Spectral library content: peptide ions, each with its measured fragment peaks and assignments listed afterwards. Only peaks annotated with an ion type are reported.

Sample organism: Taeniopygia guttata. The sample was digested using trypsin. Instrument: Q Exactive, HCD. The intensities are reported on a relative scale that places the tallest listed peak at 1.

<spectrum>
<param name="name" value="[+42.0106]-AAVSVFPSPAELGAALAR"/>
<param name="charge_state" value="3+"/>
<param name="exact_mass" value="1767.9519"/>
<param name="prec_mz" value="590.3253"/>
<masses>141.102 143.081 143.118 157.097 157.133 159.113 169.097 171.112 175.119 185.092 185.128 187.107 217.133 240.134 242.149 245.130 246.155 256.165 258.144 284.160 298.139 313.187 332.160 334.176 353.181 359.238 371.194 411.223 430.278 452.250 470.260 482.224 484.779 501.317 558.336 595.305 617.326 650.359 671.420 800.463 871.505 968.553 1055.584 1152.638</masses>
<heights>0.168 0.046 0.196 0.127 0.036 0.197 0.246 0.168 0.210 0.875 0.042 0.336 0.107 0.233 0.110 0.139 0.096 0.398 0.101 0.444 0.261 0.082 0.124 0.080 0.715 0.103 0.147 0.084 0.198 0.349 0.087 0.123 0.101 0.164 1.000 0.036 0.035 0.036 0.382 0.268 0.160 0.454 0.213 0.333</heights>
<assignment>"int(PA-CO)" "int(AA)" "int(AV-CO)" "a2" "int(AL-CO)" "int(VS-CO)" "int(PA)" "int(AV)" "y1" "b2" "int(AL)" "int(VS)" "int(FP-CO)" "int(AVS-H2O)" "int(LGA)" "int(FP)" "y2" "a3" "int(AVS)" "b3" "int(PAE)" "int(LGAA)" "int(FPS)" "int(SVF)" "b4-H2O" "y3" "b4" "int(PAEL)" "y4" "b5-H2O" "b5" "int(PSPAE)" "y10++" "y5" "y6" "int(PSPAEL)" "b6" "y13++" "y7" "y8" "y9" "y10" "y11" "y12"</assignment>
</spectrum>
Chance of being right: 99%